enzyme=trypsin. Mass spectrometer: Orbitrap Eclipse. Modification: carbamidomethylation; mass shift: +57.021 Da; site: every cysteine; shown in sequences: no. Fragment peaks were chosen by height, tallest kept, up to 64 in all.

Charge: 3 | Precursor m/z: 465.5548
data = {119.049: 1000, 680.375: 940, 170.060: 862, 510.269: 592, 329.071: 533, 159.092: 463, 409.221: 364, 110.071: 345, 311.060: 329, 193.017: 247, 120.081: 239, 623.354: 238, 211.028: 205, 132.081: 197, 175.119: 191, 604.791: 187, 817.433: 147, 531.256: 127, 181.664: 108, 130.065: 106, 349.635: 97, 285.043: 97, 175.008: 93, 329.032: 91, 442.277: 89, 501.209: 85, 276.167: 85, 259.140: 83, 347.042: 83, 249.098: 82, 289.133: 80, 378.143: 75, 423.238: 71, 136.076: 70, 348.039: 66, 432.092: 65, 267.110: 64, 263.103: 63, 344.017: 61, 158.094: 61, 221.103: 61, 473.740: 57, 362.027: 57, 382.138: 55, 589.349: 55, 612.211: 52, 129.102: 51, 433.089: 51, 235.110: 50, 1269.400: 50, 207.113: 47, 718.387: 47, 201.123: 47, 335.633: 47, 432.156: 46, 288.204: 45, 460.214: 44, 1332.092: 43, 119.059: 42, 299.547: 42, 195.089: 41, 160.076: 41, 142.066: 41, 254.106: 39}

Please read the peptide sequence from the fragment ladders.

For the precursor at m/z 465.5548 in charge state 3+, the neutral mass is 1393.643 Da.

From a start of water plus a proton (19.018), the y ions read from the C-terminal end:
y1 175.119: +156.101 = R
y2 276.167: +101.048 = T
y3 423.238: +147.071 = F
y4 510.269: +87.031 = S
y5 623.354: +113.085 = L/I
y6 680.375: +57.021 = G
y7 817.433: +137.058 = H
Interval from the last y ion to the full peptide (MH+): 577.22 = a stretch of undetermined residues

Putting the steps together: (577.22 Da)HGLSFTR. This is not a full sequence. Any L could be I.

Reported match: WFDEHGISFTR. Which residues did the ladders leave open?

577.22: WFDE, 577.217 by calculation
Total: 1393.641 Da calculated, 1393.643 Da from the precursor.

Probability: 99%
Fragment annotation: 110.071 [imm. H]; 120.081 [imm. F]; 158.094 [y1-17]; 159.092 [imm. W]; 175.119 [y1]; 195.089 [internal-HG]; 201.123 [internal-IS]; 207.113 [internal-SF-28]; 235.110 [internal-SF]; 249.098 [internal-EH-18]; 259.140 [y2-17]; 263.103 [internal-FD]; 267.110 [internal-EH]; 276.167 [y2]; 382.138 [internal-DEH]; 409.221 [y7^2+]; 423.238 [y3]; 473.740 [y8^2+]; 510.269 [y4]; 531.256 [y9^2+]; 604.791 [y10^2+]; 623.354 [y5]; 680.375 [y6]; 817.433 [y7]